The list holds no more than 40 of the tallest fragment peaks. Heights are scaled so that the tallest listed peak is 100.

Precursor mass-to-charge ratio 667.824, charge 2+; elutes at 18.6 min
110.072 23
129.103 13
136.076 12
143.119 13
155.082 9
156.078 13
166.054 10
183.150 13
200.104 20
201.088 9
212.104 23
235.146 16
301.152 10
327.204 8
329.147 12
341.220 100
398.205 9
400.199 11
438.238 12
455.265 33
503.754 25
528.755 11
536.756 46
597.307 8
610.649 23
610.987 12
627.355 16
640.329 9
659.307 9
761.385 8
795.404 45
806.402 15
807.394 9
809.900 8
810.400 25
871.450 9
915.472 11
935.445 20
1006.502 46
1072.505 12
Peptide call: YVHEGRWQIM(+15.99) (99%)
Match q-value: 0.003
Precursor neutral mass: 1333.633 Da
Specificity: one end was not made by the enzyme
What each peak is: 536.756 = y8++ | 110.072 = imm(H) | 935.445 = y7 | 235.146 = a2 | 806.402 = y6 | 136.076 = imm(Y) | 1072.505 = y8 | 400.199 = b3 | 528.755 = b8++ | 166.054 = y1 | 659.307 = precursor-NH3++ | 871.450 = y7-CH4SO

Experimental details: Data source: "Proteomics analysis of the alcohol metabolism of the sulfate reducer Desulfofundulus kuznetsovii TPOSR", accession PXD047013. The sample was sourced from Desulfofundulus sp. TPOSR. Experimental condition: strain: TPOSR (DSM 110707); genome: GCF_011393055.1; material: cells; treatment: methanol (20 mM) as electron donor; time: mid-exponential phase. The proteins were cleaved with trypsin. Instrument: Orbitrap Exploris 480; fragmentation: HCD.